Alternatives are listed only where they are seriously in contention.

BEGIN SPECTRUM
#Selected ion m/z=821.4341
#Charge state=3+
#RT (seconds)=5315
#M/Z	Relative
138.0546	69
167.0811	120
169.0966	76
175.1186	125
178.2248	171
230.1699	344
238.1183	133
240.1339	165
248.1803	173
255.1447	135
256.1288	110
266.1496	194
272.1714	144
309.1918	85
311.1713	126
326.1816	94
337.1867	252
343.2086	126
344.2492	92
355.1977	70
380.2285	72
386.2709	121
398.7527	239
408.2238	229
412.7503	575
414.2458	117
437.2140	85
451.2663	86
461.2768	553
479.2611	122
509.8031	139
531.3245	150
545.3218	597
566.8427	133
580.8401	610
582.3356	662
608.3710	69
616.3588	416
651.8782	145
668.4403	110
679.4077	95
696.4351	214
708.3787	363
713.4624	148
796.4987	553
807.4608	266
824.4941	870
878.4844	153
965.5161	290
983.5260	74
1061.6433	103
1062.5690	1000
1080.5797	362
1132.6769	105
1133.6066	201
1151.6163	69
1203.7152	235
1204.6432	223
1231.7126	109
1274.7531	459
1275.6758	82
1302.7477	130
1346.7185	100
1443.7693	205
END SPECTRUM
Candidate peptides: {"[TMT6plex]-RAPAAQPPAAAAPSAVGS[Phospho]PAAAPR": "99%"}
Modifications: a TMT 6/10/11-plex tag on the N-terminus and phosphorylation on S18
Formula: C101[13C]4H174N32[15N]O33P
Calculated monoisotopic mass: 2461.2794 Da
Intensity explained: 84%
Cleavages seen: 14 of 23
Measured neutral mass: 2461.280 Da
Stretches of unproven order: A2-A5, P13-S18, P19-A20
Peak identities: 169.0966 [internal AP] | 175.1186 [y1+] | 230.1699 [intact tag] | 238.1183 [internal APS-H2O] | 240.1339 [internal APA] | 255.1447 [y2-NH3+] | 256.1288 [internal APS] | 266.1496 [internal PPA] | 272.1714 [y2+] | 311.1713 [internal APAA] | 326.1816 [y3-NH3+] | 337.1867 [internal PPAA] | 343.2086 [y3+] | 355.1977 [internal PSAV] | 386.2709 [b1+] | 408.2238 [internal PPAAA] | 412.7503 [b6++] | 414.2458 [y4+] | 461.2768 [b7++] | 479.2611 [internal PPAAAA] | 509.8031 [b8++] | 545.3218 [b9++] | 580.8401 [b10++] | 582.3356 [y6+] | 608.3710 [b4-NH3+] | 616.3588 [b11++] | 651.8782 [b12++] | 668.4403 [a5+] | 679.4077 [b5-NH3+] | 696.4351 [b5+] | 708.3787 [y8-H3PO4+] | 796.4987 [a6+] | 807.4608 [b6-NH3+] | 824.4941 [b6+] | 878.4844 [y10-H3PO4+] | 965.5161 [y11-H3PO4+] | 1062.5690 [y12-H3PO4+] | 1133.6066 [y13-H3PO4+] | 1203.7152 [a11+] | 1204.6432 [y14-H3PO4+] | 1231.7126 [b11+] | 1274.7531 [a12+] | 1275.6758 [y15-H3PO4+] | 1302.7477 [b12+] | 1346.7185 [y16-H3PO4+] | 1443.7693 [y17-H3PO4+]

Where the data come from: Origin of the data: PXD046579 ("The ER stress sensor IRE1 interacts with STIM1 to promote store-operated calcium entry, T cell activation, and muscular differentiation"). The sample was prepared from Mus musculus. Sample conditions: strain: mouse embryonic fibroblasts; material: cells; medium: 25 mM glucose medium; extract: Fe-NTA phosphopeptide enrichment; mixed genotypes: IRE1 knockout and IRE1 knockout with IRE1-HA re-expression. The digesting enzyme was trypsin. The instrument was Orbitrap Fusion Lumos, and the fragmentation method was HCD.